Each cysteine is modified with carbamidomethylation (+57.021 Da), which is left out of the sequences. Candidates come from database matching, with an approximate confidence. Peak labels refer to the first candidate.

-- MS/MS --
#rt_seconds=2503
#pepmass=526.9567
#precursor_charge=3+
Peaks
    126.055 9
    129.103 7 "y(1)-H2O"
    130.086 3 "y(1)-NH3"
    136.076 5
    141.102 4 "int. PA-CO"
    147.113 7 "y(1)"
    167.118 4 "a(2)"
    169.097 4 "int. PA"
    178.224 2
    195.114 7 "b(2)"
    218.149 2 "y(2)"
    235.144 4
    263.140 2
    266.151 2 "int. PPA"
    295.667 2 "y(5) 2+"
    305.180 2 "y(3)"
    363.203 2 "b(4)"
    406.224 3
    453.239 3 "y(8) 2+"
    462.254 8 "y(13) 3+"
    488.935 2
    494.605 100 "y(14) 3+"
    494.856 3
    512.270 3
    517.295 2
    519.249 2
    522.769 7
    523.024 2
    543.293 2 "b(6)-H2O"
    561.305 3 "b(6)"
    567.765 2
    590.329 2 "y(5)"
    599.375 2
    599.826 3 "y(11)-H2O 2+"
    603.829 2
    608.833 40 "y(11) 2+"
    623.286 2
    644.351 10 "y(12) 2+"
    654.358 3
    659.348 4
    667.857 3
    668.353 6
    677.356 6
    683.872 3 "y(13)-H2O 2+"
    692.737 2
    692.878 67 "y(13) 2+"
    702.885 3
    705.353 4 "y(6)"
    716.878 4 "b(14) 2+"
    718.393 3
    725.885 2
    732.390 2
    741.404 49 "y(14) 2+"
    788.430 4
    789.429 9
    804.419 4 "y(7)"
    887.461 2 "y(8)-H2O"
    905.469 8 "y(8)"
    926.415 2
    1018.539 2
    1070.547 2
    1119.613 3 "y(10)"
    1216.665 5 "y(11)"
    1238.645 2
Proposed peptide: PPPAPTLTVDRESAK 99%
Modifications: none
Precursor error: +4.4 ppm
Intensity explained: 77%
Backbone bonds with an ion: 13 of 14
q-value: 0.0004
Observed mass: 1577.848 Da
Cleavage: one end was not made by the enzyme
Order not shown by the fragments: R11-E12

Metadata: For digestion, trypsin was used. Precursors were fragmented using HCD; instrument: Orbitrap Fusion Lumos.